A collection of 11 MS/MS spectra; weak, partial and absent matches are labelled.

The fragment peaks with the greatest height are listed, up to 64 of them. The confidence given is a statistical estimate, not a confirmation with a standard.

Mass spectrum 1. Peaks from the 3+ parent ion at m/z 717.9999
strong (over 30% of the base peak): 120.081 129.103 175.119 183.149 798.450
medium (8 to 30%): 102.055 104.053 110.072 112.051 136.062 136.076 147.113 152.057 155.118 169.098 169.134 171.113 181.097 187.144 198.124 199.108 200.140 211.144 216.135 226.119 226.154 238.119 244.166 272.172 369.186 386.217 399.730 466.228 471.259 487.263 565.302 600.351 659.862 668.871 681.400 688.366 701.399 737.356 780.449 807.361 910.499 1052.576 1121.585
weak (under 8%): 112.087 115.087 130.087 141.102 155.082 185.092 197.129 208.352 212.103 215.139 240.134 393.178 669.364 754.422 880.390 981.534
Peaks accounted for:
  104.053 imm M
  112.087 imm R-NH3
  175.119 y1
  369.186 y3-NH3
  386.217 y3
  399.730 y7++
  487.263 y4
  565.302 b6-H3PO4
  600.351 y5
  701.399 y6
  780.449 y7-H2O
  798.450 y7
First choice: VDS[+79.9663]PALDMSMNIPTLTPNR
Posterior probability: 65%
Close rivals: VDSPALDMS[+79.9663]MNIPTLTPNR (prob. 25%)
These differ only in where the modification sits.
Source protein: AMI1 protein (eat-3, Q7SDY4)

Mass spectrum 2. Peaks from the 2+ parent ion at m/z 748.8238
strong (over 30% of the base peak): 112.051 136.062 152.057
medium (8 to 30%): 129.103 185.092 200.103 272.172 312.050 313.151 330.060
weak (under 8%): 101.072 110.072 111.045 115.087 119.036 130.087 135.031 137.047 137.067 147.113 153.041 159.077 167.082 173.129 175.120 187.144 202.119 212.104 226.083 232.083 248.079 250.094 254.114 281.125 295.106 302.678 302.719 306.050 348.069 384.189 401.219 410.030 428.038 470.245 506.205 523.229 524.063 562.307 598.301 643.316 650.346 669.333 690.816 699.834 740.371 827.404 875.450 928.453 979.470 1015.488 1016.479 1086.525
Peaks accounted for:
  101.072 imm Q
  167.082 b2-H2O
  175.120 y1
  185.092 b2
  272.172 y2
  313.151 b3
  384.189 b4
  401.219 y3
  598.301 y5-H3PO4
  643.316 y13-H3PO4++
  669.333 y6-H3PO4
  699.834 p-H3PO4++
  740.371 y7-H3PO4
  827.404 y8-H3PO4
  928.453 y9-H3PO4
  1015.488 y10-H3PO4
  1086.525 y11-H3PO4
First choice: [+42.0106]-AAQASTSAAQS[+79.9663]EPR
Posterior probability: 99%
Close rivals: none found
Source protein: type I protein arginine methyltransferase (prm-3, Q1K5I1)

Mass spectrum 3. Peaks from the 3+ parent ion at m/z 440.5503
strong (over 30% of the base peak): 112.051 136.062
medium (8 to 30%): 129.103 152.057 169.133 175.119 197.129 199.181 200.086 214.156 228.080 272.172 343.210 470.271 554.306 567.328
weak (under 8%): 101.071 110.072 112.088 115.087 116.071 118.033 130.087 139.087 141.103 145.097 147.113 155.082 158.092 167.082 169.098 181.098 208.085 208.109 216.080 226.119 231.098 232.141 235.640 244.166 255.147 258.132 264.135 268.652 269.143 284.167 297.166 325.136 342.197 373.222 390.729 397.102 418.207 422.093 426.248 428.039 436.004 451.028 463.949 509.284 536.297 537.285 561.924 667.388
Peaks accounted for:
  101.071 imm Q
  112.088 imm R-NH3
  158.092 y1-NH3
  175.119 y1
  235.640 y4++
  284.167 y5++
  373.222 y3
  470.271 y4
  567.328 y5
First choice: LDKTS[+79.9663]QPPPTR
Posterior probability: 55%
Close rivals: LDKT[+79.9663]SQPPPTR (prob. 30%)
These differ only in where the modification sits.
Source protein: JmjC domain-containing protein (dmm-1, Q1K4Y2)

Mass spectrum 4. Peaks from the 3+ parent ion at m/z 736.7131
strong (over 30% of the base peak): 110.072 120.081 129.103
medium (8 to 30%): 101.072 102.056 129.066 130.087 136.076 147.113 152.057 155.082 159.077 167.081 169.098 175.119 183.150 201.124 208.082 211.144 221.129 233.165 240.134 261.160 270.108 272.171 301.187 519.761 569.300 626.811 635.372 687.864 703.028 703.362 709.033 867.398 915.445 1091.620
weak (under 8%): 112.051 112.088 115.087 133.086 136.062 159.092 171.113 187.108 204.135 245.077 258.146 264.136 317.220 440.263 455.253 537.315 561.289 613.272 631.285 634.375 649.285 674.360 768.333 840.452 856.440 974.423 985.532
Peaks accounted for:
  101.072 imm Q
  102.056 imm E
  120.081 b3-H2O++
  129.103 y1-H2O
  130.087 y1-NH3
  147.113 y1
  169.098 b2-NH3
  187.108 y2-NH3
  204.135 y2
  240.134 b3-NH3
  258.146 int VSA
  301.187 y3
  768.333 b8
  840.452 b10-H3PO4
  867.398 b9
  985.532 y9
First choice: KGASS[+79.9663]VSAVAVSVALQDEKPGK
Posterior probability: 35%
Close rivals: KGAS[+79.9663]SVSAVAVSVALQDEKPGK (prob. 30%); KGASSVS[+79.9663]AVAVSVALQDEKPGK (prob. 20%)
These differ only in where the modification sits.
Source protein: Chromatin modification-related protein (NCU03461, Q7RWJ4)

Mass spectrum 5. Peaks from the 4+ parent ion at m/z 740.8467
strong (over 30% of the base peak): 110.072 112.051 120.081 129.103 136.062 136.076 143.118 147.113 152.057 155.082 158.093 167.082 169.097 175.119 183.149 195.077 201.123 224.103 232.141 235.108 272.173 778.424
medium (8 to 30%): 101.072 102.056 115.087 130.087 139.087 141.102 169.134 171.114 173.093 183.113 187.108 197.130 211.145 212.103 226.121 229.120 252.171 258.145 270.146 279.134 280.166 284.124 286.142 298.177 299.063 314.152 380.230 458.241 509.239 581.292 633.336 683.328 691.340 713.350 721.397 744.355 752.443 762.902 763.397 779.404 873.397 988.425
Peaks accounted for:
  110.072 imm H
  120.081 imm F
  155.082 b2-H2O
  158.093 y1-NH3
  173.093 b2
  175.119 y1
  258.145 int IGS
  270.146 int TPA
  280.166 int PVT-H2O
  298.177 int PVT
  458.241 y9++
  721.397 y7
  762.902 y16++
  763.397 y16++ isotope
  778.424 y8
  873.397 b26+++
First choice: ATS[+79.9663]PFSDDTHPVTPASPIGSHGPPSPPAR
Posterior probability: 35%
Close rivals: ATSPFSDDTHPVT[+79.9663]PASPIGSHGPPSPPAR (prob. 30%); ATSPFS[+79.9663]DDTHPVTPASPIGSHGPPSPPAR (prob. 10%); ATSPFSDDT[+79.9663]HPVTPASPIGSHGPPSPPAR (prob. 10%); something else (prob. 15%)
These differ only in where the modification sits.
Source protein: Uncharacterized protein (NCU01477, Q7RXV4)

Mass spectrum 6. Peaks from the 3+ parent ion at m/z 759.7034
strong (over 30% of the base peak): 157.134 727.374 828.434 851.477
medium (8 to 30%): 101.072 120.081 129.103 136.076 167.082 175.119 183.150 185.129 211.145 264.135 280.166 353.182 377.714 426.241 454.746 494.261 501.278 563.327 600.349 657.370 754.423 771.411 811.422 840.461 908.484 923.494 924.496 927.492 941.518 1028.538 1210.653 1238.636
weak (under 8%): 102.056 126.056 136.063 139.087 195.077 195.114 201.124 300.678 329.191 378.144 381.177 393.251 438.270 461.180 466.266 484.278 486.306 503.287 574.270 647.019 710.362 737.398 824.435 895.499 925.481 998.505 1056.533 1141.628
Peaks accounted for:
  101.072 imm Q
  102.056 imm E
  157.134 a2
  175.119 y1
  185.129 b2
  300.678 y6++
  600.349 y6
  771.411 y8
  828.434 y9
  924.496 b9-H3PO4
  941.518 y10
First choice: AIESARNS[+79.9663]LQADIGGNPGSIAR
Posterior probability: 55%
Close rivals: AIES[+79.9663]ARNSLQADIGGNPGSIAR (prob. 35%)
These differ only in where the modification sits.
Source protein: Uncharacterized protein (NCU07398, Q7S1L6)

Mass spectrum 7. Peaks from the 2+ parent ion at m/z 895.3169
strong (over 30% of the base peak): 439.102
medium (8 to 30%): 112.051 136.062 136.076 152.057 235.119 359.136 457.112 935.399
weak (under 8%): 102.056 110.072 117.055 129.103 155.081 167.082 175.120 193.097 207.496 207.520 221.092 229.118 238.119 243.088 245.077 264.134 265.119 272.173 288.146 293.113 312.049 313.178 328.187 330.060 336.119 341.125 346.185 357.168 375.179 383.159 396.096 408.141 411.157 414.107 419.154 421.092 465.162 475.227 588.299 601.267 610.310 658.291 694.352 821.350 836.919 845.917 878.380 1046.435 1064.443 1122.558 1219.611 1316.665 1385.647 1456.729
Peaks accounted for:
  102.056 imm E
  136.076 imm Y
  175.120 y1
  265.119 a2
  293.113 b2
  346.185 y4
  408.141 b3
  465.162 b4
  475.227 y5
  601.267 y7-H3PO4
  658.291 y8-H3PO4
  821.350 y9-H3PO4
  878.380 y10-H3PO4
  935.399 y11-H3PO4
  1064.443 y12-H3PO4
First choice: YEDGYEGGYGGS[+79.9663]EGGGR
Posterior probability: 99%
Close rivals: none found
Source protein: Phospholipase (NCU06342, Q7S9W4)

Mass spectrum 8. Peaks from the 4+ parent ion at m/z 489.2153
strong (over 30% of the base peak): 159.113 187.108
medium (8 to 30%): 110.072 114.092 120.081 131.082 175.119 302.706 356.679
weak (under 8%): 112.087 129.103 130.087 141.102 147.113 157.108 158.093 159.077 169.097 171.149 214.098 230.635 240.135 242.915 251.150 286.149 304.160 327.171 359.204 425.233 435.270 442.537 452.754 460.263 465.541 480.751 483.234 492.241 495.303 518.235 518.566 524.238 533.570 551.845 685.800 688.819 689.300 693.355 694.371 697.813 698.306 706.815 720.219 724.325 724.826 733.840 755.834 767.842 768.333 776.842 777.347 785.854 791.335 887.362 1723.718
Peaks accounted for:
  110.072 imm H
  112.087 imm R-NH3
  131.082 int SA-CO
  157.108 y1-H2O
  158.093 y1-NH3
  159.077 int SA
  159.113 a2
  169.097 b2-H2O
  175.119 y1
  187.108 b2
  230.635 y3++
  286.149 y2-H2O
  304.160 y2
  356.679 y5++
  460.263 y3
  483.234 y7-H2O++
  492.241 y7++
  706.815 y12-H3PO4++
  785.854 y14-H3PO4++
First choice: SVVSAS[+79.9663]SASDRDHDRER
Posterior probability: 40%
Close rivals: SVVSASS[+79.9663]ASDRDHDRER (prob. 40%); SVVSASSAS[+79.9663]DRDHDRER (prob. 15%)
These differ only in where the modification sits.
Source protein: DUF8035 domain-containing protein (NCU00627, Q7SI25)

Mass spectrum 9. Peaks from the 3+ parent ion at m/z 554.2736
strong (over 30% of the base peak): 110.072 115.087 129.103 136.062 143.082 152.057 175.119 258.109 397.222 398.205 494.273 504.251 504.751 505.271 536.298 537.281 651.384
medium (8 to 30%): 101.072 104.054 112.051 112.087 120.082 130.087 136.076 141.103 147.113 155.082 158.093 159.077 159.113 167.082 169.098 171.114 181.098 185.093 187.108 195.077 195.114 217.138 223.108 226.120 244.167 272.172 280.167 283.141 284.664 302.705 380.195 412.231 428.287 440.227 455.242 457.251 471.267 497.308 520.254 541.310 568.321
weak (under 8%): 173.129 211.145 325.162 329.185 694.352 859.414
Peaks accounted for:
  101.072 imm Q
  112.087 imm R-NH3
  158.093 y1-NH3
  171.114 b2
  175.119 y1
  284.664 y5++
  471.267 y4
  568.321 y5
First choice: LGQGTSIAS[+79.9663]PTPPAQR
Posterior probability: 75%
Close rivals: LGQGTSIASPT[+79.9663]PPAQR (prob. 5%); something else (prob. 20%)
These differ only in where the modification sits.
Source protein: Uncharacterized protein (NCU08709, Q1K8W1)

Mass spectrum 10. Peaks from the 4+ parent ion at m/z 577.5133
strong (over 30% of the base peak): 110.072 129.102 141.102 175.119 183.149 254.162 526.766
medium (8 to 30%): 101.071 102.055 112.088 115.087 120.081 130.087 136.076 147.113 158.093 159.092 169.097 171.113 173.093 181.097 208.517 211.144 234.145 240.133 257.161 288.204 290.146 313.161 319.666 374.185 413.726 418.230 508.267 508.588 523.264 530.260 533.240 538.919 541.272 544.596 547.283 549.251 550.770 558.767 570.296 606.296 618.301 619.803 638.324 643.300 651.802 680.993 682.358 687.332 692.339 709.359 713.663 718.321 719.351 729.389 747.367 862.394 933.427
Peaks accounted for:
  101.071 imm Q
  112.088 imm R-NH3
  141.102 a2
  158.093 y1-NH3
  159.092 imm W
  169.097 b2
  175.119 y1
  526.766 y10-CH4SO++
  530.260 y9++
  547.283 b10-H3PO4++
  558.767 y10++
  619.803 y11-CH4SO++
  643.300 y11-NH3++
  651.802 y11++
  682.358 b13-H3PO4++
  709.359 b7-H3PO4
  713.663 y18+++
First choice: APIDRSS[+79.9663]PTWGGRPDQPM[+15.9949]SR
Posterior probability: 65%
Close rivals: APIDRS[+79.9663]SPTWGGRPDQPM[+15.9949]SR (prob. 15%); APIDRSSPT[+79.9663]WGGRPDQPM[+15.9949]SR (prob. 10%)
These differ only in where the modification sits.
Source protein: Trehalose phosphate synthase (NCU00793, Q7SFT8)

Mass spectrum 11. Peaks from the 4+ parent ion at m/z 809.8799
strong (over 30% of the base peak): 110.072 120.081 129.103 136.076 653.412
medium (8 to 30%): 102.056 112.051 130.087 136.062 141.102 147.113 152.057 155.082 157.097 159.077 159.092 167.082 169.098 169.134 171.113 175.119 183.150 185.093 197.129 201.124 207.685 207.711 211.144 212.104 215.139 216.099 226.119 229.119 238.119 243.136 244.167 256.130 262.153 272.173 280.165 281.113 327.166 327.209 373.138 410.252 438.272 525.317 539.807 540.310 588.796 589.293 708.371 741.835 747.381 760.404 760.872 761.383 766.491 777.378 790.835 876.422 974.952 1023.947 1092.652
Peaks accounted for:
  102.056 imm E
  129.103 y1-H2O
  130.087 y1-NH3
  147.113 y1
  244.167 y2
  327.209 y6++
  653.412 y6
  766.491 y7
  790.835 b14-H3PO4++
  1023.947 b19-H3PO4++
  1092.652 y11
First choice: NS[+79.9663]M[+15.9949]RPATESREGS[+79.9663]VPNSPAPSAALPVGRPK
Posterior probability: 15%
Close rivals: NS[+79.9663]M[+15.9949]RPATES[+79.9663]REGSVPNSPAPSAALPVGRPK (prob. 10%); NSM[+15.9949]RPATES[+79.9663]REGS[+79.9663]VPNSPAPSAALPVGRPK (prob. 5%); NS[+79.9663]M[+15.9949]RPAT[+79.9663]ESREGSVPNSPAPSAALPVGRPK (prob. 5%); something else (prob. 65%)
These differ only in where the modification sits.

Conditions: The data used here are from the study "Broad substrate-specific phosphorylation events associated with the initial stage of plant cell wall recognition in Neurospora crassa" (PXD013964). The sample was obtained from Neurospora crassa. The study asks how Neurospora crassa changes protein phosphorylation in the first minutes after sensing plant cell wall-related sugars. Sucrose-grown wild-type mycelium was starved briefly, then shifted for 2 min to D-galacturonic acid plus L-rhamnose, D-glucose, D-xylose, cellobiose or glucomannodextrins, or kept for 1 h without carbon, with 4 biological replicates. Global proteome and IMAC-enriched phosphoproteome were measured label-free. The protein sample was treated with trypsin for digestion. The measurements were made on Q Exactive.